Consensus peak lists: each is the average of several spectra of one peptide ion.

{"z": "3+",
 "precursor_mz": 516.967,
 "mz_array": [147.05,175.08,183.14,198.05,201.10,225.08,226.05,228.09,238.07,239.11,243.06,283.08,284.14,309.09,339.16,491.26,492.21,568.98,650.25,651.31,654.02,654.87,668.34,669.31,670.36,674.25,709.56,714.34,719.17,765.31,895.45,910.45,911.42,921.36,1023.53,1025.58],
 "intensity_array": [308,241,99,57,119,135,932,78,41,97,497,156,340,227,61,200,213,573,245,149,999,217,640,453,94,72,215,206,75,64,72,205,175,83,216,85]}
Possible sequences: {"NQGLLLNKPSTVHK": 0.99}
Elemental formula: C68H117N21O20; Calculated monoisotopic mass: 1547.8784 Da; Share of listed intensity explained: 61%
Fragment annotation: y1 (147.05) | b2-H2O (225.08) | b2-NH3 (226.05) | b2 (243.06) | b3-NH3 (283.08) | y2 (284.14) | y10^2 (568.98) | y6-H2O (650.25) | y12^2 (654.02) | y6 (668.34) | y8 (910.45) | y9 (1023.53)

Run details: The sample was taken from Zea mays. Precursors were fragmented using HCD. Fragment masses are of low resolution, good to about 0.5 m/z.